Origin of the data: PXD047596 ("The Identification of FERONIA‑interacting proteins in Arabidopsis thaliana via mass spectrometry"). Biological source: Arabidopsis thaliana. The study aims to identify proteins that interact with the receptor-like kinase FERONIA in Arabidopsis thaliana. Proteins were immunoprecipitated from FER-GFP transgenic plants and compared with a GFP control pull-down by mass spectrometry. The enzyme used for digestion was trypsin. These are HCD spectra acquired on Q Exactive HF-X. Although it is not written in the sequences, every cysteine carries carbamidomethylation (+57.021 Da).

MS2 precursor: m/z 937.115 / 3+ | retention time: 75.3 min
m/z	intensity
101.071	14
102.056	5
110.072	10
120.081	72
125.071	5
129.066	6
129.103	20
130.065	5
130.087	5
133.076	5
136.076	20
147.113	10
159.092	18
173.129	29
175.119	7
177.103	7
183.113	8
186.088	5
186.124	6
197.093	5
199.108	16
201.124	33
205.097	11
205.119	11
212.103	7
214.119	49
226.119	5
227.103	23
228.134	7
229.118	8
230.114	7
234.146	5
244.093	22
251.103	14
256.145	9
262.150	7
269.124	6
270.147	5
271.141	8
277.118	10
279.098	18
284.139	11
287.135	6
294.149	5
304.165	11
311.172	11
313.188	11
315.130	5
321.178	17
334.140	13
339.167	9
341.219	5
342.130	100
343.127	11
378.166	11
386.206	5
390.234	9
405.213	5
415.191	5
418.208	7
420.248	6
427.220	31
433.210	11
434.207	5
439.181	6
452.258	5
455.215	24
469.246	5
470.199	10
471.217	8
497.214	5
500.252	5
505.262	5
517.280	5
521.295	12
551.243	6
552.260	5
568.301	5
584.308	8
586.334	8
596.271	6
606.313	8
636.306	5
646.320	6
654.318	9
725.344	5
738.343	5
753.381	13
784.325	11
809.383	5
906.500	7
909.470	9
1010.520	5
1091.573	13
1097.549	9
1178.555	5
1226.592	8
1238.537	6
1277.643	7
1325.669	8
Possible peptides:
1) PEDIPWGEAGADFVVESTGVFTDKDK (confidence 0.99)
Modified residues: none
Formula: C126H185N29O44
Calculated monoisotopic mass: 2808.3130 Da
Matched intensity: 42%
Bonds covered: 15 of 25
Termini: one end was not made by the enzyme
Peak labels:
102.056 → imm E
120.081 → imm F
129.103 → y1-H2O
130.087 → y1-NH3
147.113 → y1
159.092 → imm W
199.108 → a2
227.103 → b2
244.093 → internal GAD
304.165 → internal GVF
315.130 → internal GEAG
334.140 → internal ADF
342.130 → b3
390.234 → y3
405.213 → internal TGVF
427.220 → a4
433.210 → internal ADFV
455.215 → b4
505.262 → y4
606.313 → y5
738.343 → b6
753.381 → y6
909.470 → y8
1010.520 → y9
1097.549 → y10
1226.592 → y11
1238.537 → b12
1325.669 → y12